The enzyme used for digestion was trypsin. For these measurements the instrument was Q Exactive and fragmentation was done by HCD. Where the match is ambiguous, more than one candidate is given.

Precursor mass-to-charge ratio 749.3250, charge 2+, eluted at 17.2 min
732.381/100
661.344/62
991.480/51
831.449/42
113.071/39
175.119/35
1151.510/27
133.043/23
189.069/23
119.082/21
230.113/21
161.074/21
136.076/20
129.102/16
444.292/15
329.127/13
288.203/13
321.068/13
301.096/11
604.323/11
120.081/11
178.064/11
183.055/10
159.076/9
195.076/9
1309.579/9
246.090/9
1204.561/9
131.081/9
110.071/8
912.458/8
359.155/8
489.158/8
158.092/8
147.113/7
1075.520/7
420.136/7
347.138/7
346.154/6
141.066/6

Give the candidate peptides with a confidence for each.
GMGTC(cam)C(cam)VAGC(cam)GVLR
How sure: confident

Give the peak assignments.
131.08  internal GT-CO
133.04  imm C(cam)
141.07  internal GT-H2O
158.09  y1-NH3
159.08  internal GT
161.07  a2
175.12  y1
189.07  b2
246.09  b3
288.20  y2
321.07  internal C(cam)C(cam)
329.13  b4-H2O
347.14  b4
420.14  internal C(cam)C(cam)V
444.29  y4
489.16  b5-H2O
604.32  y5
661.34  y6
732.38  y7
831.45  y8
991.48  y9
1151.51  y10
1309.58  y12